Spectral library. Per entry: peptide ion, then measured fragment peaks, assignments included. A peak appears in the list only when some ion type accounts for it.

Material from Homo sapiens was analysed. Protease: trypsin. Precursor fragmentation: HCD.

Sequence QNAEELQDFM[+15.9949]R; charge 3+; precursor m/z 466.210
120.081 24 imm F
175.119 25 y1
186.087 5 int NA
201.087 11 int AE
225.098 12 b2-18
226.082 13 b2-17
235.112 8 y3^2
241.082 12 int EE-18
242.149 8 int LQ
243.109 15 b2
258.157 11 y2-64
259.092 11 int EE
296.134 7 b3-18
297.119 26 b3-17
312.117 5 int AEE-18
314.146 14 b3
315.129 6 int NAE
322.154 19 y2
330.128 10 int AEE
347.652 16 y5-18^2
405.224 42 y3-64
425.176 20 b4-18
426.161 20 b4-17
443.187 22 b4
469.223 37 y3
520.250 100 y4-64
554.220 49 b5-18
572.231 63 b5
584.249 98 y4
648.309 45 y5-64
667.301 11 b6-18
685.313 7 b6
695.281 44 y5-17
712.307 41 y5
How sure: 99%

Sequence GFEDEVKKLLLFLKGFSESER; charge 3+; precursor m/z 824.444
120.081 13 imm F
175.119 8 y1
177.102 32 a2
205.097 22 b2
227.176 3 int LL
233.165 4 int LF-28
242.187 6 int KL
245.077 5 int ED
261.160 4 int LF
334.140 5 b3
374.120 3 int EDE
391.194 8 y3
449.167 6 b4
470.231 16 y8^2
520.237 3 y4
526.773 6 y9^2
578.210 8 b5
580.321 3 b10^2
600.306 8 y10^2
607.269 11 y5
636.864 3 b11^2
656.848 4 y11^2
677.278 6 b6
710.400 6 b12^2
713.400 10 y18^3
754.337 14 y6
766.942 7 b13^2
769.934 4 y13^2
811.359 100 y7
818.444 6 p-18^3
818.776 11 p-17^3
830.988 18 b14^2
833.981 8 y14^2
859.499 5 b15^2
898.028 11 y15^2
898.531 13 y15^2 iso1
939.452 40 y8
947.563 7 y16^2
1012.086 3 y17^2
1012.585 5 y17^2 iso1
1046.552 4 b9
1052.536 15 y9
1069.602 8 y18^2
1134.120 7 y19^2
1159.635 5 b10
1272.721 5 b11
1312.692 5 y11
1419.790 4 b12
1532.876 3 b13
How sure: 99%

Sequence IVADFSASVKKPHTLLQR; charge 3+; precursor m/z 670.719
110.071 3 imm H
120.080 12 imm F
175.118 8 y1
185.164 76 a2
187.143 6 int TL-28
213.159 38 b2
215.138 3 int TL
257.195 4 int KK
284.195 4 b3
334.136 3 int ADF
399.222 5 b4
432.757 4 y7^2
496.802 3 y8^2
560.849 4 y9^2
600.000 11 y16^3
630.389 5 y5
633.021 6 y17^3
653.900 8 y11^2
689.418 9 y12^2
732.930 17 y13^2
733.432 19 y13^2 iso1
806.470 16 y14^2
863.978 19 y15^2
864.493 57 y7
890.492 5 y16-18^2
899.498 81 y16^2
899.998 100 y16^2 iso1
949.033 12 y17^2
949.533 18 y17^2 iso1
992.595 12 y8
1120.688 9 y9
How sure: 99%